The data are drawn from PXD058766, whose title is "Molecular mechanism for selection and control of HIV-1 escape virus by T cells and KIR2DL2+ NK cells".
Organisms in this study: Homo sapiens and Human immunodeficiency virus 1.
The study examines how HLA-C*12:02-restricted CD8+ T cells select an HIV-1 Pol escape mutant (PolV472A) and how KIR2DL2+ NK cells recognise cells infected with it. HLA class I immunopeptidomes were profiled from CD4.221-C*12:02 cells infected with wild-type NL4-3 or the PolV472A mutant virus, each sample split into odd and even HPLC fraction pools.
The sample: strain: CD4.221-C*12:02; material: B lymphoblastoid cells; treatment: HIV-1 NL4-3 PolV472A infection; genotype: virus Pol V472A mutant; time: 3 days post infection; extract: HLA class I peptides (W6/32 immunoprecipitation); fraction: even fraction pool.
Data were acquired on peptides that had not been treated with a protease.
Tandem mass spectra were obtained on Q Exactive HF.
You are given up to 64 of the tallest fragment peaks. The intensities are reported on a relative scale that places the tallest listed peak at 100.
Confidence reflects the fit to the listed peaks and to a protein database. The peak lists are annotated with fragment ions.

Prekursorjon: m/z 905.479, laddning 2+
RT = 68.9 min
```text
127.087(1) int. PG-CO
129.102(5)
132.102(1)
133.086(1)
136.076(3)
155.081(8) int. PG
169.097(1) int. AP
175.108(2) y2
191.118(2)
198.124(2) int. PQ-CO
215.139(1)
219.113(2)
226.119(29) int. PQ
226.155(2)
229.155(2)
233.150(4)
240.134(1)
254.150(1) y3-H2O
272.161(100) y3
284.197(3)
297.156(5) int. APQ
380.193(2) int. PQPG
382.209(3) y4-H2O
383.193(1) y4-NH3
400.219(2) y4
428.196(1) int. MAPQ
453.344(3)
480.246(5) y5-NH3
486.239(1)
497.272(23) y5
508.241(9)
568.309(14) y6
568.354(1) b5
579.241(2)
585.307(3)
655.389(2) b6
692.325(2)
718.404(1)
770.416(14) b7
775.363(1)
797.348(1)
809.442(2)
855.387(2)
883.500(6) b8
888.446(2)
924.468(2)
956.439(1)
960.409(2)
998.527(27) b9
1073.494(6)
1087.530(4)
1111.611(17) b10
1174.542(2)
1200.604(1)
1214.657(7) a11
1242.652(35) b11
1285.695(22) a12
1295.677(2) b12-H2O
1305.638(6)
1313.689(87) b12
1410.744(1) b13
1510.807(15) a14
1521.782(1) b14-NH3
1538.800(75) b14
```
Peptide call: LARNLSDIDLMAPQPGV
Assignment confidence: 0.99
Mods: none
Chemical formula: C78H132N22O25S
Backbone bonds with an ion: 11 of 16
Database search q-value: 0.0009
Protein's organism: Homo sapiens
Order taken from the database: L1-L5, G16-V17